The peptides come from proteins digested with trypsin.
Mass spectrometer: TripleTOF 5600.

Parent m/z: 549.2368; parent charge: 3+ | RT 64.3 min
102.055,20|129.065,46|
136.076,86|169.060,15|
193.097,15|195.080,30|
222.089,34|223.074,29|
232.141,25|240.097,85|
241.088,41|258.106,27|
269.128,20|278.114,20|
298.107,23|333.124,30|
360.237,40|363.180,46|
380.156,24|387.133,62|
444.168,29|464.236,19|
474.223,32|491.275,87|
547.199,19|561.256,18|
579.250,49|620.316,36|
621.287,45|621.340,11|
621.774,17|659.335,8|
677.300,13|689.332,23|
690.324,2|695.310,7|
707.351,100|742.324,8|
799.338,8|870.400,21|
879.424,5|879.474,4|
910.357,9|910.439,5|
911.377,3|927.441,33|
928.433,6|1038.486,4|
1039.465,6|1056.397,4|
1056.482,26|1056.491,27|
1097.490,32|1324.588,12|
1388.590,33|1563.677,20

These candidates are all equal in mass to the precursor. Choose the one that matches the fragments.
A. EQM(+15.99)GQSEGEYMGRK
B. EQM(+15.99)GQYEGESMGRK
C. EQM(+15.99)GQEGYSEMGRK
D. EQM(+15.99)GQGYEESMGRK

The answer is C, EQM(+15.99)GQEGYSEMGRK.

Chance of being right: 99%
Fragment annotation: 102.055 a1, 136.076 imm. Y, 240.097 b2-H2O, 258.106 b2, 333.124 internal QM(+15.99)G, 360.237 y3, 387.133 b3-H2O, 491.275 y4, 620.316 y5, 621.287 y11 2+, 689.332 y6-H2O, 690.324 y6-NH3, 707.351 y6, 870.400 y7, 927.441 y8, 1038.486 y9-H2O, 1039.465 y9-NH3, 1056.482 y9, 1324.588 y12-CH4SO, 1388.590 y12